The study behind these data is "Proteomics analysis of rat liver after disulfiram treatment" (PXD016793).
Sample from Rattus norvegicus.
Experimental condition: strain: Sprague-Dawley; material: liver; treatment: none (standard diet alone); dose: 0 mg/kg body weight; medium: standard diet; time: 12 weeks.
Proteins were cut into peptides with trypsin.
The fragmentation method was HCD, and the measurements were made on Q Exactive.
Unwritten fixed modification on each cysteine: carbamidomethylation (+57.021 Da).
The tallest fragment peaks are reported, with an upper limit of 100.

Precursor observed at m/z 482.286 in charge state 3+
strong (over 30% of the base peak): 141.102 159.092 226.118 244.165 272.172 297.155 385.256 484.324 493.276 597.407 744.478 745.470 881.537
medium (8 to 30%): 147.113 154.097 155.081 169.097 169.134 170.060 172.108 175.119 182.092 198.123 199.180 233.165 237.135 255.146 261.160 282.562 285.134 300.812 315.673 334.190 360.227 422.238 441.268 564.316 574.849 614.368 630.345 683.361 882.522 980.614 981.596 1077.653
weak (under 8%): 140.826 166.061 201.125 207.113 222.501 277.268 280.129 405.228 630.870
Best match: APQAPVHFLVIPR
ID confidence: 99%
Formula: C69H109N19O15
Theoretical neutral mass: 1443.8351 Da
Matched intensity: 67%
Bond coverage: 11 of 12
Neutral mass: 1443.836 Da
Termini: one end was not made by the enzyme
What each peak is:
175.119: y1
272.172: y2
385.256: y3
484.324: y4
597.407: y5
744.478: y6
881.537: y7
441.268: y7++
980.614: y8
1077.653: y9
574.849: y10++
169.097: b2
297.155: b3
564.316: b6
255.146: y2-NH3
280.129: b3-NH3
683.361: b7-H2O
141.102: a2
198.123: int(PQ-CO)
226.118: int(PQ)
233.165: int(FL-CO)
237.135: int(VH)
261.160: int(FL)
285.134: int(HF)
334.190: int(PVH)
360.227: int(FLV)
493.276: int(PQAPV)